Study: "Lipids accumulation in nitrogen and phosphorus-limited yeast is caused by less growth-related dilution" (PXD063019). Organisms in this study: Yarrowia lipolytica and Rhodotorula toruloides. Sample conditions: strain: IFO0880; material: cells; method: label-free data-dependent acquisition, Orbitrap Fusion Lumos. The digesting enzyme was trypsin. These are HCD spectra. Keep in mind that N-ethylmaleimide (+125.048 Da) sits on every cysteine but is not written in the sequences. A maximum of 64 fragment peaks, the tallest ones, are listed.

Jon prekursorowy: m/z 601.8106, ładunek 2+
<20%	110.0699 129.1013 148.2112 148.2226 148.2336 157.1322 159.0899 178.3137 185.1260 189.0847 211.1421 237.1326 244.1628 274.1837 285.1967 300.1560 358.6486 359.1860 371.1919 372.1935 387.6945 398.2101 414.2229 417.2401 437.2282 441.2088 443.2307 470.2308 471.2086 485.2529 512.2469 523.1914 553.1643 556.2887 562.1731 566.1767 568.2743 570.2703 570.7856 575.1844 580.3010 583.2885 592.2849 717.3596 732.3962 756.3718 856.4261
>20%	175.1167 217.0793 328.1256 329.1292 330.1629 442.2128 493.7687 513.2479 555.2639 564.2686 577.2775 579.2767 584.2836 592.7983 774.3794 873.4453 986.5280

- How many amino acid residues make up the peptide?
  10 amino acid residues.

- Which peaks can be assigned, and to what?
  175.12 (y1), 417.24 (y3), 580.30 (y4), 717.36 (y5), 359.19 (y5++), 774.38 (y6), 387.69 (y6++), 873.45 (y7), 437.23 (y7++), 986.53 (y8), 493.77 (y8++), 217.08 (b2), 330.16 (b3), 756.37 (y6-H2O), 856.43 (y7-NH3), 485.25 (y8-NH3++), 189.08 (a2), 592.80 (p-H2O++), 110.07 (H immonium)

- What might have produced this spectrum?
  SELVGHYLER
How sure: confident, 99%

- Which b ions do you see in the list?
  b2 and b3.